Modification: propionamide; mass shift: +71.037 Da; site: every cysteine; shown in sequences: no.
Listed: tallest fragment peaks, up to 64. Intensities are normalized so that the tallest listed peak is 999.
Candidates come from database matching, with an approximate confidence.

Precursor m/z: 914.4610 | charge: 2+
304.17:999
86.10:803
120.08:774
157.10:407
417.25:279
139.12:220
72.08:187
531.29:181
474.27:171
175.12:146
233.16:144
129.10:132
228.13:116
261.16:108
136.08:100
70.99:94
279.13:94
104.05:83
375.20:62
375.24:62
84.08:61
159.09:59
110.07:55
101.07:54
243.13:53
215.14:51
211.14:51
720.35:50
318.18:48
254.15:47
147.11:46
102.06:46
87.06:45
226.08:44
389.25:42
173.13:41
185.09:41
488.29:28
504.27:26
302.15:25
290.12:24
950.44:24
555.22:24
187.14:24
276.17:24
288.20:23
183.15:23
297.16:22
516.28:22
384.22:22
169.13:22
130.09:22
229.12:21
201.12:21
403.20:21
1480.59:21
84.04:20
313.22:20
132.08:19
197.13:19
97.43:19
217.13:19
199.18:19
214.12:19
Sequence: (carb)-LFIGGLSFETTDESLR
Match probability: 0.90
Mods: carbamylation on the N-terminus
Formula: C81H126N20O28
Calculated mass: 1826.9050 Da
Error: +1.3 ppm
Matched intensity: 72%
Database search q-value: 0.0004
Order taken from the database: L6-F8, E9-T10, T11-D12
Ions assigned: 304.17 = b2, 86.10 = imm. L/I, 120.08 = imm. F, 157.10 = b1, 417.25 = b3, 531.29 = b5, 474.27 = b4, 175.12 = y1, 233.16 = int(FI-CO), 129.10 = a1, 228.13 = int(IGG), 261.16 = int(FI), 375.20 = int(FIGG), 375.24 = y3, 720.35 = y6, 318.18 = int(FIG), 102.06 = imm. E, 389.25 = a3, 173.13 = int(LS-CO), 504.27 = y4, 950.44 = y8, 276.17 = a2, 288.20 = y2, 201.12 = int(LS), 84.04 = imm. E-H2O

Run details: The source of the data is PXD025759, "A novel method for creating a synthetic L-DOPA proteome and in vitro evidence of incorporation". Sample: Homo sapiens. The sample: strain: SH-SY5Y; material: cell lysate tryptic digest (pooled, untreated cells); treatment: none (unconverted control digest); dose: none. Protein cleavage by trypsin. MS instrument: Q Exactive.